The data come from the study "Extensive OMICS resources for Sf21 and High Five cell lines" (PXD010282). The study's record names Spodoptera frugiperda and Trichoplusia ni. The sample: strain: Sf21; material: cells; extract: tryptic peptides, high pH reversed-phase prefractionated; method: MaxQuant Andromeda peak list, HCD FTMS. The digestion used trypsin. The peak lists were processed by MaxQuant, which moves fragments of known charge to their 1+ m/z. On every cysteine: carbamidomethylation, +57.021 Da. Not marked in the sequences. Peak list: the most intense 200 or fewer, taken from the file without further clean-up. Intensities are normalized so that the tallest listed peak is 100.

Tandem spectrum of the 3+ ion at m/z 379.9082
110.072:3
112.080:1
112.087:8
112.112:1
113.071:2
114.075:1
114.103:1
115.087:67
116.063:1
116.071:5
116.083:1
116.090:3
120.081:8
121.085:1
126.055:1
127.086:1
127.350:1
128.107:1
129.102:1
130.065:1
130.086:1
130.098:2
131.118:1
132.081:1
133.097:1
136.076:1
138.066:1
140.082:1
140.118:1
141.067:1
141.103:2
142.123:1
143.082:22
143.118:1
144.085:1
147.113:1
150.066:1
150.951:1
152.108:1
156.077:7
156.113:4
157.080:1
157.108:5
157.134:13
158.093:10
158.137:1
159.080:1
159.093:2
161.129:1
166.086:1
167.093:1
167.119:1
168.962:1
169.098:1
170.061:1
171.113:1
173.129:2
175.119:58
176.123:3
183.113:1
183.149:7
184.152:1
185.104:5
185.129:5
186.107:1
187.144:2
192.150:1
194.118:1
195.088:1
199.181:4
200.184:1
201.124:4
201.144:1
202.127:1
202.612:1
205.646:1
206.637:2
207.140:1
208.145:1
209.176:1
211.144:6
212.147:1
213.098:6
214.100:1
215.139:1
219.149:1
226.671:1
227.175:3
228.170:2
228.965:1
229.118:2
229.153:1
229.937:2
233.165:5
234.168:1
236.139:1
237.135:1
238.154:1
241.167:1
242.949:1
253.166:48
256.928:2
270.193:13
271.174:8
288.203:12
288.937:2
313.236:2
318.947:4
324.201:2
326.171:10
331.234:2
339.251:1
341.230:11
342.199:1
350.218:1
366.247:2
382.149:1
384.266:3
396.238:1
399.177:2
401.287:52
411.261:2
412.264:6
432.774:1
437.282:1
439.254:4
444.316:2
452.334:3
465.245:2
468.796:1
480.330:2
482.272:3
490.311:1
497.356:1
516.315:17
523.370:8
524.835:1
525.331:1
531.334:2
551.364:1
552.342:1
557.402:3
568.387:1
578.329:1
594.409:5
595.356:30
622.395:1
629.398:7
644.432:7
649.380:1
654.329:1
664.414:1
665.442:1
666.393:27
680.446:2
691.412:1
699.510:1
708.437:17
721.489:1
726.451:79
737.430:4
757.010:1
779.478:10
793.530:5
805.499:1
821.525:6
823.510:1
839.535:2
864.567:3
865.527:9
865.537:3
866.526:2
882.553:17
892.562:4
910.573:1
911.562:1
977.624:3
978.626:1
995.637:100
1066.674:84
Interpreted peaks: 175.119 y1, 288.203 y2, 401.287 y3, 516.315 y4, 629.398 y5, 726.451 y6, 882.553 y7, 995.637 y8, 1066.674 y9, 143.082 b2, 412.264 b4, 206.637 b4^2, 737.430 b7, 157.108 y1-18, 158.093 y1-17, 270.193 y2-18, 271.174 y2-17, 708.437 y6-18, 865.527 y7-17, 432.774 y7-18^2, 977.624 y8-18, 524.835 y9-18^2, 238.154 b3-18, 115.087 a2, 228.170 a3, 157.134 int. AL-28, 183.149 int. PL-28, 185.129 int. AL, 199.181 int. LL-28, 201.124 int. LD-28, 211.144 int. PL, 227.175 int. LL, 229.118 int. LD, 326.171 int. PLD, 341.230 int. ALR, 439.254 int. PLDL, 480.330 int. LRPL, 482.272 int. RPLD, 552.342 int. PLDLL, 112.087 imm(R-17), 144.085 b2 isotope, 158.137 int. AL-28 isotope, 176.123 y1 isotope, 184.152 int. PL-28 isotope, 200.184 int. LL-28 isotope, 202.127 int. LD-28 isotope, 207.140 b4^2 isotope, 212.147 int. PL isotope, 866.526 y7-17 isotope, 978.626 y8-18 isotope
Candidates:
1. AALRPLDLLR: 99%
Calculated monoisotopic mass: 1136.7030 Da | Precursor mass error: -0.2 ppm | Matched intensity: 70% | Neutral mass: 1136.703 Da | Order not shown by the fragments: none